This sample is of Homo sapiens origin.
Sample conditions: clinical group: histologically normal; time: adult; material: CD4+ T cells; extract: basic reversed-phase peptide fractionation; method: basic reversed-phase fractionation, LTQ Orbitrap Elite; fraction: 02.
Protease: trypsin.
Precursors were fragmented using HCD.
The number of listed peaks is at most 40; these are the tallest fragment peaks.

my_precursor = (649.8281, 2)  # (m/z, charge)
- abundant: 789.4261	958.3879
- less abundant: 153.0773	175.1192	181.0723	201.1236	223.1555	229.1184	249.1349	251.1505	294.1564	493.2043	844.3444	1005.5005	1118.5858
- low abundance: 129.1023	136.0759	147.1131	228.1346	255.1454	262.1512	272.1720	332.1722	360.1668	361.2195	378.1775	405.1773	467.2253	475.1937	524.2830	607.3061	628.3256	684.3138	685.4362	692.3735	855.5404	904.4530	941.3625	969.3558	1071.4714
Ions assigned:
* 136.08 = imm(Y)
* 153.08 = a1+
* 175.12 = y1+
* 181.07 = b1+
* 255.15 = y2-NH3+
* 272.17 = y2+
* 294.16 = b2+
* 405.18 = int. PSYG
* 692.37 = y6+
* 789.43 = y7+
* 904.45 = y8+
* 1005.50 = y9+
* 1118.59 = y10+
Shortlist:
1. (+43.01)-HLTDPSYGIPR [almost certain]
Modified residues: carbamylation on the N-terminus; Molecular formula: C57H87N17O18; Precursor error: +0.1 ppm; Protein: DNA-directed RNA polymerase I subunit RPA2 (POLR1B, Q9H9Y6); Location: 18-28; Organism: Homo sapiens; Neutral mass: 1297.642 Da; Order not shown by the fragments: S6-I9